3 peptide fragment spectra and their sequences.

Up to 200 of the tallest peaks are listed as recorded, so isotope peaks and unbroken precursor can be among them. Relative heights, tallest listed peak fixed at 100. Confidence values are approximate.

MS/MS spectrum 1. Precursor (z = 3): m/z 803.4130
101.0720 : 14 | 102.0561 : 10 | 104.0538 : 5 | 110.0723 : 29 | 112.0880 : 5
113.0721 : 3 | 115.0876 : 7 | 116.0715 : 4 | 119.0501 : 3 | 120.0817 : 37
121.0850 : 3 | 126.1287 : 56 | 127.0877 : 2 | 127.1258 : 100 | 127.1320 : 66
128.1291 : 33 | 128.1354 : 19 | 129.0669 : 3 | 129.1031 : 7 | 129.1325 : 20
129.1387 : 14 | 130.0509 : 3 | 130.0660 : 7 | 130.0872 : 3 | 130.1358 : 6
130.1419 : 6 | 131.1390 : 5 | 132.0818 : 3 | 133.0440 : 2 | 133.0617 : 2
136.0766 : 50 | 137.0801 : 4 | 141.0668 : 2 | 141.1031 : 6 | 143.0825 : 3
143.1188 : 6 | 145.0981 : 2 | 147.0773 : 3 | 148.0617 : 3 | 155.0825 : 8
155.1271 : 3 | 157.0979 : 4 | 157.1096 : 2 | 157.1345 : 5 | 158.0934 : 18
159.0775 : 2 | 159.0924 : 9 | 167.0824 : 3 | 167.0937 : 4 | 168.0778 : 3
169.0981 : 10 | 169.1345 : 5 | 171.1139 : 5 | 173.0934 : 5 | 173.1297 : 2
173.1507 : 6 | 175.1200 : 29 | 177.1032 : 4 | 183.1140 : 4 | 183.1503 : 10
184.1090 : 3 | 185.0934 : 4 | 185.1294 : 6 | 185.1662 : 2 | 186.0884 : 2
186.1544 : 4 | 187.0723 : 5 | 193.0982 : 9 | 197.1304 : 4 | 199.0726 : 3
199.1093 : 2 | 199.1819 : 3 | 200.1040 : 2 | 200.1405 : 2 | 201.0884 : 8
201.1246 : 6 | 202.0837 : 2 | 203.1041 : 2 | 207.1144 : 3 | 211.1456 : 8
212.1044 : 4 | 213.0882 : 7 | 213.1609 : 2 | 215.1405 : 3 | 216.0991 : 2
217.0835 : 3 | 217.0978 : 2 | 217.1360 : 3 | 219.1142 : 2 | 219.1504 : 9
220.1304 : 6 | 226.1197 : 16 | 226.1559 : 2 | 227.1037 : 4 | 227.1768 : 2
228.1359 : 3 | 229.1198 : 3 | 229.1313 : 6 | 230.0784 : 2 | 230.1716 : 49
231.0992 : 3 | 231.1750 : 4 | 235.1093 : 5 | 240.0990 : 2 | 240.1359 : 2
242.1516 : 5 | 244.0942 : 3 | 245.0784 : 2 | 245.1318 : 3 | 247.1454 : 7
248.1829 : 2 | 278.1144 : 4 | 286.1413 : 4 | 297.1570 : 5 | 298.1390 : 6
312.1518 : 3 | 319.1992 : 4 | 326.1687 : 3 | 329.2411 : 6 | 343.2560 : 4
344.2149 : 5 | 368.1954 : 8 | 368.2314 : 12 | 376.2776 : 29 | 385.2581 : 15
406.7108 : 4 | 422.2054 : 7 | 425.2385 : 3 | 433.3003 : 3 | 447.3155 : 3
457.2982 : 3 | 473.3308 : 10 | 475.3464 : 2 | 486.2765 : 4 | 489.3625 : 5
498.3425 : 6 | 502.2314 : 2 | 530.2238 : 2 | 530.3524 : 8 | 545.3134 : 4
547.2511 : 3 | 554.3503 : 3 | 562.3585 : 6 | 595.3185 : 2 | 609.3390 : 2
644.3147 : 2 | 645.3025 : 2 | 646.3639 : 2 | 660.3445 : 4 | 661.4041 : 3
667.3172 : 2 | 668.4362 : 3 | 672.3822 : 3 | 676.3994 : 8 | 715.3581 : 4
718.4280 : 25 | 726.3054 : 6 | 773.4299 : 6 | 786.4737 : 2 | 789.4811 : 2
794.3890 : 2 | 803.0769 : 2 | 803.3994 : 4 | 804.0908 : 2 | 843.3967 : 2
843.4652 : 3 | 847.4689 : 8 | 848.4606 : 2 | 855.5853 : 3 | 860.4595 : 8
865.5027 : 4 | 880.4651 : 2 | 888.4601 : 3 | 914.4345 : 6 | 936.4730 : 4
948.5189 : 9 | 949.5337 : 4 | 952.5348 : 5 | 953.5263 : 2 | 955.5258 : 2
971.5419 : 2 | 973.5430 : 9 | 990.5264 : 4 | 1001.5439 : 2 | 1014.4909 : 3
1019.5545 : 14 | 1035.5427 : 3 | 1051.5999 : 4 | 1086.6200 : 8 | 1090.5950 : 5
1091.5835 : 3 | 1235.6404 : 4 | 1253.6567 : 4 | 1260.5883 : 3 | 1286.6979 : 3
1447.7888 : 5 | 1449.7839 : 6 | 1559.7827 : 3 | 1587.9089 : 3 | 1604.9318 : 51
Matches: {"VFADNPQAALQYAATEGYLPLR": "high"}
PTMs: none | Elemental formula: C110H166N28O33 | Cleavages seen: 14 of 21 | Protein match: PLP-dependent aminotransferase family protein (H16_A2662, Q0K8C9) | Neutral mass: 2407.217 Da | Residues whose order the peaks leave open: V1-F2, A3-N5, P6-A8, L10-Q11, P20-L21
Peak assignments: 175.1200 = y1 +R, 385.2581 = y3 +PL, 498.3425 = y4 +L, 661.4041 = y5 +Y, 718.4280 = y6 +G, 847.4689 = y7 +E, 948.5189 = y8 +T, 1019.5545 = y9 +A, 1090.5950 = y10 +A, 1253.6567 = y11 +Y, 247.1454 = b2 +VF, 547.2511 = b5 +ADN, 843.3967 = b8 +PQA, 914.4345 = b9 +A, 157.1096 = y1-H2O, 158.0934 = y1-NH3, 368.2314 = y3-NH3, 1001.5439 = y9-H2O, 1235.6404 = y11-H2O, 229.1313 = b2-H2O, 530.2238 = b5-NH3, 219.1504 = a2, 297.1570 = int PQA, 368.1954 = int PQAA, 609.3390 = int PQAALQ, 101.0720 = Imm-Q, 102.0561 = Imm-E, 112.0880 = Imm-R-NH3, 120.0817 = Imm-F, 136.0766 = Imm-Y, 126.1287 = tag reporter, 127.1258 = tag reporter, 127.1320 = tag reporter, 128.1291 = tag reporter, 128.1354 = tag reporter, 129.1325 = tag reporter, 129.1387 = tag reporter, 130.1358 = tag reporter, 130.1419 = tag reporter, 131.1390 = tag reporter, 121.0850 = Imm-F isotope, 137.0801 = Imm-Y isotope

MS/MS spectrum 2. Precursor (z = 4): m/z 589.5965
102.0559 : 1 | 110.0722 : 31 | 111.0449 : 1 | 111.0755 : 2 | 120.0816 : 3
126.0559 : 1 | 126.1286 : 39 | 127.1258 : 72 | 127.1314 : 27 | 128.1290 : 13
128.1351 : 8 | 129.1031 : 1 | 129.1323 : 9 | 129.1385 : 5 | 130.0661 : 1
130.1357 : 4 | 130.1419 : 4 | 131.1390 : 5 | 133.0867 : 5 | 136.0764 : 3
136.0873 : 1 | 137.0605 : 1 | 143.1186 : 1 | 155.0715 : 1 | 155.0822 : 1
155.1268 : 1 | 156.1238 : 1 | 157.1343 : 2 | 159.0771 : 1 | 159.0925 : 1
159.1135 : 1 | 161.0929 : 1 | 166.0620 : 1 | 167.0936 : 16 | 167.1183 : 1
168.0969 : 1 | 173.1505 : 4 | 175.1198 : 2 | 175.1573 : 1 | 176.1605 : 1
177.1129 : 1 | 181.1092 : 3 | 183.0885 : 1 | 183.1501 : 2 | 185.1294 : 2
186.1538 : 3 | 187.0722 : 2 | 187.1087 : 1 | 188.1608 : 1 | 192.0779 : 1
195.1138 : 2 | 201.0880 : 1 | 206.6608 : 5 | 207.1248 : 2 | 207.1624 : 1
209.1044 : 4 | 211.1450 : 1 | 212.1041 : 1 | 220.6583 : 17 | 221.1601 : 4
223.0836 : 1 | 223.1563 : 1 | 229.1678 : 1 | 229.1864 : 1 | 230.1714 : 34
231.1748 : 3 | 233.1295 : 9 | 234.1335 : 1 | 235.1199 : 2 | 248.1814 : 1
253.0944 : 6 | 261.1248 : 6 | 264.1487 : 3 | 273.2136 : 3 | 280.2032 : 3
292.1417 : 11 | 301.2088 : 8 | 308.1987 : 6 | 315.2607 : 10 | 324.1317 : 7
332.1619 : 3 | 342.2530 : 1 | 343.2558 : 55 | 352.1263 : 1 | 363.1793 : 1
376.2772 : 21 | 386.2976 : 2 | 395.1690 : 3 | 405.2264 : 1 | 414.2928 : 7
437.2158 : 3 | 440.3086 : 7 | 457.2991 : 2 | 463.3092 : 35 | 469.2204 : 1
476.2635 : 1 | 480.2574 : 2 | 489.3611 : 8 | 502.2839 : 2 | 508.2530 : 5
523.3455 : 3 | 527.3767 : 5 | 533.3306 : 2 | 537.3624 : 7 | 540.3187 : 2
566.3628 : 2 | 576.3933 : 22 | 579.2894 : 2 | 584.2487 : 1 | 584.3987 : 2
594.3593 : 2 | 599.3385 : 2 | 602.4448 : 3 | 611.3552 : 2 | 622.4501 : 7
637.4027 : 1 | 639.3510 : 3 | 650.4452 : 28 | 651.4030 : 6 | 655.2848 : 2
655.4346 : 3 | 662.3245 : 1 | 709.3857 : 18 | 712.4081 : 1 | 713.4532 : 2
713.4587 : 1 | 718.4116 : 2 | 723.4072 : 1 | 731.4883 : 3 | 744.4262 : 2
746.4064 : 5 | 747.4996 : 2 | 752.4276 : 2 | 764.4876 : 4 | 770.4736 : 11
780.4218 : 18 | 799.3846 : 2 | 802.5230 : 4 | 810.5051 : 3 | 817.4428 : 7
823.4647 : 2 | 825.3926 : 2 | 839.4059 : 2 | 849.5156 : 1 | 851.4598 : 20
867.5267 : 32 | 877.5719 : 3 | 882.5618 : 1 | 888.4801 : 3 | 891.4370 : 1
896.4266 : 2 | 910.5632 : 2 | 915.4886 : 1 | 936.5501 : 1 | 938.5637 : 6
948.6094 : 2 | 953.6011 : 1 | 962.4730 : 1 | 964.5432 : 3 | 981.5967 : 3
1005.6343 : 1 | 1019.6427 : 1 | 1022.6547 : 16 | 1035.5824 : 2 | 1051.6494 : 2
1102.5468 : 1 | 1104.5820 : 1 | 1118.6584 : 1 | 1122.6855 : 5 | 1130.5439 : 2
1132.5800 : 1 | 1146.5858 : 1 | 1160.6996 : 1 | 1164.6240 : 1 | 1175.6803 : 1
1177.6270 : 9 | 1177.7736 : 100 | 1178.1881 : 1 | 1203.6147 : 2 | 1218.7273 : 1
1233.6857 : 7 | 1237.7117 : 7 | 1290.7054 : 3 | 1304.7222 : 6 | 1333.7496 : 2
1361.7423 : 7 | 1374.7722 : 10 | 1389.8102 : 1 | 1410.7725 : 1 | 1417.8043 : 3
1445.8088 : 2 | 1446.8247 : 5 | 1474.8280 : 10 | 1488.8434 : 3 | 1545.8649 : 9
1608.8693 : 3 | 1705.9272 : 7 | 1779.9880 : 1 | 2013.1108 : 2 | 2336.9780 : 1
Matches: {"[+229.1629]-LPPLPYAHDALAPH[+57.0215]ISK[+229.1629]": "fairly high"}
PTMs: a TMT 6/10/11-plex tag on the N-terminus, carbamidomethylation on H14 and a TMT 6/10/11-plex tag on K17 | Elemental formula: C105[13C]8H177N25[15N]2O27 | Cleavages seen: 16 of 16 | Protein match: Superoxide dismutase (sodA, Q0KE13) | Neutral mass: 2354.357 Da | Residues whose order the peaks leave open: none
Peak assignments: 376.2772 = y1 +K[+229.1629], 463.3092 = y2 +S, 576.3933 = y3 +I, 770.4736 = y4 +H[+57.0215], 867.5267 = y5 +P, 938.5637 = y6 +A, 1051.6494 = y7 +L, 1122.6855 = y8 +A, 1237.7117 = y9 +D, 1374.7722 = y10 +H, 1445.8088 = y11 +A, 723.4072 = y11++, 1608.8693 = y12 +Y, 1705.9272 = y13 +P, 2013.1108 = y16 +PPL, 343.2558 = b1 +[+229.1629]-L, 440.3086 = b2 +P, 537.3624 = b3 +P, 650.4452 = b4 +L, 747.4996 = b5 +P, 910.5632 = b6 +Y, 981.5967 = b7 +A, 1118.6584 = b8 +H, 1233.6857 = b9 +D, 1304.7222 = b10 +A, 1417.8043 = b11 +L, 1488.8434 = b12 +A, 1779.9880 = b14 +PH[+57.0215], 849.5156 = y5-H2O, 315.2607 = a1, 622.4501 = a4, 882.5618 = a6, 953.6011 = a7, 1389.8102 = a11, 1178.1881 = precursor++, 308.1987 = int PPL, 324.1317 = int AHD, 332.1619 = int PYA, 363.1793 = int APH[+57.0215], 395.1690 = int AHDA, 405.2264 = int PH[+57.0215]I, 437.2158 = int HDAL, 469.2204 = int PYAH, 476.2635 = int LAPH[+57.0215], 584.2487 = int PYAHD, 639.3510 = int PPLPYA, 655.2848 = int PYAHDA, 110.0722 = Imm-H, 136.0764 = Imm-Y, 230.1714 = tag ion, 126.1286 = tag reporter, 127.1258 = tag reporter, 127.1314 = tag reporter, 128.1290 = tag reporter, 128.1351 = tag reporter, 129.1323 = tag reporter, 129.1385 = tag reporter, 130.1357 = tag reporter, 130.1419 = tag reporter, 131.1390 = tag reporter, 111.0755 = Imm-H isotope, 231.1748 = tag ion isotope

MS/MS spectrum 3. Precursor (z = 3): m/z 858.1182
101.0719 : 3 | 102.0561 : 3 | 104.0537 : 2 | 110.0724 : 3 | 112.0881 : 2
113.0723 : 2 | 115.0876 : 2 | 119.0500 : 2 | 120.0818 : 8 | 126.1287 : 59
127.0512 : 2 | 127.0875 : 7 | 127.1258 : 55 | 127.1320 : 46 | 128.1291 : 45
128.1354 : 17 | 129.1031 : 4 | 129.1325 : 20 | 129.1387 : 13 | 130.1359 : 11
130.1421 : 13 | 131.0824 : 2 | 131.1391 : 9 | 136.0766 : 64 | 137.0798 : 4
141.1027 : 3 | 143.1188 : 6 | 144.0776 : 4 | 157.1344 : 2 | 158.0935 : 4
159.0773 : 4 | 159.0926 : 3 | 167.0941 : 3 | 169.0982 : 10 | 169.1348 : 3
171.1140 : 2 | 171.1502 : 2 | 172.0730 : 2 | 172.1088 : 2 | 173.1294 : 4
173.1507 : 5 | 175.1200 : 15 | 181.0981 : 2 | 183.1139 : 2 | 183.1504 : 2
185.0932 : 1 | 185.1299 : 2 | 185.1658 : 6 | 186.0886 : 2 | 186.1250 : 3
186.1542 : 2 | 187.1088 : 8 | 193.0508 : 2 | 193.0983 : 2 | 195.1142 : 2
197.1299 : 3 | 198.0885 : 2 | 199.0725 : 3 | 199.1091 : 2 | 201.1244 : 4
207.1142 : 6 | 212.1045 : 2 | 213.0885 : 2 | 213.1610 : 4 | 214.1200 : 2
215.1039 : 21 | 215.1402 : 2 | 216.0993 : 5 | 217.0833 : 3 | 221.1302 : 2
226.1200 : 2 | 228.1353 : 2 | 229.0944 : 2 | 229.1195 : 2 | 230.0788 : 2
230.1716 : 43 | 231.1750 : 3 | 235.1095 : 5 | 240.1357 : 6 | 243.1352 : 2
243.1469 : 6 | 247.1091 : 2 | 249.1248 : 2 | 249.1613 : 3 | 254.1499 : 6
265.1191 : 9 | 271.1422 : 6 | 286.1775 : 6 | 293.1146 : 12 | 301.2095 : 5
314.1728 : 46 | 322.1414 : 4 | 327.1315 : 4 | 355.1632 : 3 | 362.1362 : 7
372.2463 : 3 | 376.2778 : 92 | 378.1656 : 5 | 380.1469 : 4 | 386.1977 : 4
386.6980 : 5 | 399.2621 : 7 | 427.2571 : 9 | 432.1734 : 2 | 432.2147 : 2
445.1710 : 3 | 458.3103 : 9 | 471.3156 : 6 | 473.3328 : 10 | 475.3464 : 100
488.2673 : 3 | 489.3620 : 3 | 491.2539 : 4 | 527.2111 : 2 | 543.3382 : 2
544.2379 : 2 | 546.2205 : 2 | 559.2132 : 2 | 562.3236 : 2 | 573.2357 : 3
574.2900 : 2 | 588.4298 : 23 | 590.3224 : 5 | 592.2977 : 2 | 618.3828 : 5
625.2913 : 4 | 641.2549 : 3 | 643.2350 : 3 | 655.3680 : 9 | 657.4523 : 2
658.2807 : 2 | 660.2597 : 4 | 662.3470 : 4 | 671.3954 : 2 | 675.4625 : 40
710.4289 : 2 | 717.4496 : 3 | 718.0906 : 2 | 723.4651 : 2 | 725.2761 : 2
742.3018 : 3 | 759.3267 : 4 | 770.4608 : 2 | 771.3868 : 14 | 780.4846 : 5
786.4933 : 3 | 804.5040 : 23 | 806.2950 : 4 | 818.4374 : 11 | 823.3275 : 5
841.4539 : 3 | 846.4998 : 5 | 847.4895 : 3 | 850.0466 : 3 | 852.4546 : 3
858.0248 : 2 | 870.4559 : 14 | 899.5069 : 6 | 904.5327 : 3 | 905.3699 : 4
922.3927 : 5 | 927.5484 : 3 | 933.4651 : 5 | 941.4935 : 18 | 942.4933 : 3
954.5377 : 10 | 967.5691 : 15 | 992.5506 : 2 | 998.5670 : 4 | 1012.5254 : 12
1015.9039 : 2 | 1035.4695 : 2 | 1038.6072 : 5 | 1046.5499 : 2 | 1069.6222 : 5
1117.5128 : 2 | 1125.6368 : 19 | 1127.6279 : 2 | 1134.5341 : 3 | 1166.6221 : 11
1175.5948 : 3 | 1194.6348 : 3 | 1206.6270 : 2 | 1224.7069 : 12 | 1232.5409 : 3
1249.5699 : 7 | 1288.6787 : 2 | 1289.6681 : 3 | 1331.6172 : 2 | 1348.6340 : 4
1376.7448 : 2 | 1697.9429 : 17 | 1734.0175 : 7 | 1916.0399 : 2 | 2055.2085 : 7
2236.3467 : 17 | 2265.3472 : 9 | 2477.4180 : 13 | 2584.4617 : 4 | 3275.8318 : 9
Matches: {"VDVIYTNTDNNVVSAYESLVK[+229.1629]": "high"}
PTMs: a TMT 6/10/11-plex tag on K21 | Elemental formula: C111[13C]4H183N26[15N]O39 | Cleavages seen: 15 of 20 | Protein match: ABC transporter substrate-binding protein (H16_A1399, Q0KBT6) | Neutral mass: 2571.333 Da | Residues whose order the peaks leave open: V1-D2, N7-N11
Peak assignments: 376.2778 = y1 +K[+229.1629], 475.3464 = y2 +V, 588.4298 = y3 +L, 675.4625 = y4 +S, 804.5040 = y5 +E, 967.5691 = y6 +Y, 1038.6072 = y7 +A, 1125.6368 = y8 +S, 1224.7069 = y9 +V, 941.4935 = y15++, 215.1039 = b2 +VD, 314.1728 = b3 +V, 427.2571 = b4 +I, 590.3224 = b5 +Y, 1249.5699 = b11, 1348.6340 = b12 +V, 657.4523 = y4-H2O, 786.4933 = y5-H2O, 1117.5128 = b10-H2O, 1232.5409 = b11-NH3, 1331.6172 = b12-NH3, 187.1088 = a2, 286.1775 = a3, 399.2621 = a4, 562.3236 = a5, 131.0824 = int SA-CO, 159.0773 = int SA, 173.1294 = int SL-CO, 183.1139 = int SL-H2O, 185.1658 = int VI-CO, 186.1250 = int NV-CO, 198.0885 = int TN-H2O, 199.0725 = int TD-H2O, 201.1244 = int SL, 207.1142 = int AY-CO, 213.1610 = int VI, 214.1200 = int NV, 216.0993 = int TN, 217.0833 = int TD, 229.0944 = int NN, 230.0788 = int DN, 235.1095 = int AY, 247.1091 = int YT-H2O, 265.1191 = int YT, 293.1146 = int YE, 322.1414 = int SAY, 362.1362 = int YES-H2O, 380.1469 = int YES, 432.1734 = int TNTD, 445.1710 = int NTDN, 491.2539 = int DVIY, 102.0561 = Imm-E, 136.0766 = Imm-Y, 230.1716 = tag ion, 126.1287 = tag reporter, 127.1258 = tag reporter, 127.1320 = tag reporter, 128.1291 = tag reporter, 128.1354 = tag reporter, 129.1325 = tag reporter, 129.1387 = tag reporter, 130.1359 = tag reporter, 130.1421 = tag reporter, 131.1391 = tag reporter, 137.0798 = Imm-Y isotope, 231.1750 = tag ion isotope

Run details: Source species: Cupriavidus necator H16. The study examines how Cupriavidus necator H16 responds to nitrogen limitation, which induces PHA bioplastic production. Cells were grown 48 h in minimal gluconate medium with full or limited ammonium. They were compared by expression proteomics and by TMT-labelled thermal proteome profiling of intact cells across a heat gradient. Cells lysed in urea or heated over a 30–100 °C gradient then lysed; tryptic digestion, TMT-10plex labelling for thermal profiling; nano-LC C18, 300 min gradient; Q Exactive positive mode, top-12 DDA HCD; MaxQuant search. Digest: trypsin. Instrument for these spectra: Q Exactive. Fragment m/z values are singly charged equivalents where a charge could be assigned, and as recorded otherwise.